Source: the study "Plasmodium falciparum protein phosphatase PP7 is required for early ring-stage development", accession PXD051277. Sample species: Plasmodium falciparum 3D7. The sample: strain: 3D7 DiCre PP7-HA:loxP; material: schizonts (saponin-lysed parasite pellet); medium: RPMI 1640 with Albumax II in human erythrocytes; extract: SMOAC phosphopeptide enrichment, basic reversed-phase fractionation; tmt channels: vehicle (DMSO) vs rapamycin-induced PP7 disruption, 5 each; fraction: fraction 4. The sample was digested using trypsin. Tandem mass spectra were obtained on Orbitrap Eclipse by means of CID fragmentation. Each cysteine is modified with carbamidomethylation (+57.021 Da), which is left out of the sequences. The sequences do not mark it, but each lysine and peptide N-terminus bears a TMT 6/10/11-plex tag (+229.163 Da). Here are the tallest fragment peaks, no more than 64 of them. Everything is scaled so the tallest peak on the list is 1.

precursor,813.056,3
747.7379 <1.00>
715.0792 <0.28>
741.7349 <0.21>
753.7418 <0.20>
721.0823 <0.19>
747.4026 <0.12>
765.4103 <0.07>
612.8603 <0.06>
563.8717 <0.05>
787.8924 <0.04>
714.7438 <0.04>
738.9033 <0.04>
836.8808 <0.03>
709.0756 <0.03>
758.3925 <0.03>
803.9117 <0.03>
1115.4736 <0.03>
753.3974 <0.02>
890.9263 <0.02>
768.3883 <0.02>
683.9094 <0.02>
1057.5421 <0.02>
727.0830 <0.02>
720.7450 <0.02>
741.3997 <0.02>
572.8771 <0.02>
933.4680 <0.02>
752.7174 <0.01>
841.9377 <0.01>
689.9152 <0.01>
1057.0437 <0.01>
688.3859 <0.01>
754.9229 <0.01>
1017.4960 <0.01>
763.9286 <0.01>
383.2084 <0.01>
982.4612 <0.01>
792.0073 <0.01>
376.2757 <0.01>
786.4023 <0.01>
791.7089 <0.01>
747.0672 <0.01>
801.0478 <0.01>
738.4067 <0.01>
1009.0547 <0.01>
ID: TRYDS[+79.9663]NS[+79.9663]PIKNS[+79.9663]K
Probability: 0.70
Alternatives: none in contention
Annotated peaks: 747.4026 b4-18, 765.4103 b4, 612.8603 y6^2, 563.8717 y6-98^2, 787.8924 y9-98^2, 836.8808 y9^2, 1115.4736 b7-98, 890.9263 b10^2, 841.9377 b10-98^2, 383.2084 b4^2, 982.4612 b12-98^2, 376.2757 y1